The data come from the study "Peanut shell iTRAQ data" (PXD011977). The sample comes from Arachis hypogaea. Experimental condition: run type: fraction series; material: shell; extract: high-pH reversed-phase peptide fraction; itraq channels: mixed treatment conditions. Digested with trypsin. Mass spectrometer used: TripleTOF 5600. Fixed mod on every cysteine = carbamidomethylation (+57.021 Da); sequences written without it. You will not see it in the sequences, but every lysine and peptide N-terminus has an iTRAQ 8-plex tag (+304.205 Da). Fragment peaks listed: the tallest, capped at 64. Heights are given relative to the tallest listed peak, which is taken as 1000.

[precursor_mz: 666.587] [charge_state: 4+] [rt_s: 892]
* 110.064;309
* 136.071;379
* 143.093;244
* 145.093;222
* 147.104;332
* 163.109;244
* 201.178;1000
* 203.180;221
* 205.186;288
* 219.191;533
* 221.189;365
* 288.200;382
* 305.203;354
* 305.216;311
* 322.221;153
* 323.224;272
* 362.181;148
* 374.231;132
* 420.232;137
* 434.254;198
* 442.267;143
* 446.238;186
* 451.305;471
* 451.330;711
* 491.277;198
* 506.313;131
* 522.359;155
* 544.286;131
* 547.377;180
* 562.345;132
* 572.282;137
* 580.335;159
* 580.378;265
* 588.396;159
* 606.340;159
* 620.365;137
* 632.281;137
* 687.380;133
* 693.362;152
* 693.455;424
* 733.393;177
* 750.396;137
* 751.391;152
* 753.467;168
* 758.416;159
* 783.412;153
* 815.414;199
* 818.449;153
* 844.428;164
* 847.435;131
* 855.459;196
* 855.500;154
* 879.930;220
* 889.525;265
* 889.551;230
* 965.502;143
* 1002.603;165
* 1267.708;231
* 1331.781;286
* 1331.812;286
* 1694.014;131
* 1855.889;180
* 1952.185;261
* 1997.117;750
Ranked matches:
* EGNQNEWTQAHVFDDHK, 0.90
Mods: only the fixed ones
Formula: C102[13C]14H171N33[15N]2O37
Bonds covered: 6 of 16
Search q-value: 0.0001
Protein match: Phosphatidate cytidylyltransferase (Ahy_A07g031246, A0A445C3C3)
Location: 453-469
Protein's organism: Arachis hypogaea
Observed mass: 2662.319 Da
Interpreted peaks: {"965.50": "y5", "751.39": "y10²⁺", "844.43": "y11²⁺", "434.25": "b1", "491.28": "b2", "847.44": "b5", "305.22": "intact tag"}